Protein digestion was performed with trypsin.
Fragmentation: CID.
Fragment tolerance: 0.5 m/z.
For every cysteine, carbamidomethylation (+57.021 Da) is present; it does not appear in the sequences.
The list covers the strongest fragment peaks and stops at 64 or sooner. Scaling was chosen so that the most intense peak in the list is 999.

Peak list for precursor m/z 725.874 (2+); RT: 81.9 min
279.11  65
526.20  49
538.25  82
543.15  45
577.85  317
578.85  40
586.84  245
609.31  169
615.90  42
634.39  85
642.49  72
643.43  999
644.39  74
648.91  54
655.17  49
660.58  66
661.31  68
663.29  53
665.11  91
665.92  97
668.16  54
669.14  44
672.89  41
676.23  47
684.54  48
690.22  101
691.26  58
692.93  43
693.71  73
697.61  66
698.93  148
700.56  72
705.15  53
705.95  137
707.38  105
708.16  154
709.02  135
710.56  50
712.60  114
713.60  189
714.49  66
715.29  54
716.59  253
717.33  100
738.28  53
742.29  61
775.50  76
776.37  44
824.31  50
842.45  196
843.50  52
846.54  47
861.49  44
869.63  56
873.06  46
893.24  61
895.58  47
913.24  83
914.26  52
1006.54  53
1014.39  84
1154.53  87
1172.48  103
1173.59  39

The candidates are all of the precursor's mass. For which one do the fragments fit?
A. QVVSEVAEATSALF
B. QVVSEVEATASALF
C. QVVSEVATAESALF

Answer: A
b and y ions matched: 11 for A, 7 for B and 7 for C.

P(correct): 98%
Peak annotations:
| m/z | ion |
|---|---|
| 279.11 | y2 |
| 526.20 | b5-NH3 |
| 538.25 | y5 |
| 543.15 | b5 |
| 609.31 | y6 |
| 642.49 | b6 |
| 713.60 | b7 |
| 714.49 | b7 13C |
| 716.59 | parent-H2O++ |
| 738.28 | y7 |
| 824.31 | b8-H2O |
| 842.45 | b8 |
| 843.50 | b8 13C |
| 913.24 | b9 |
| 914.26 | b9 13C |
| 1014.39 | b10 |
| 1154.53 | b12-H2O |
| 1172.48 | b12 |
| 1173.59 | b12 13C |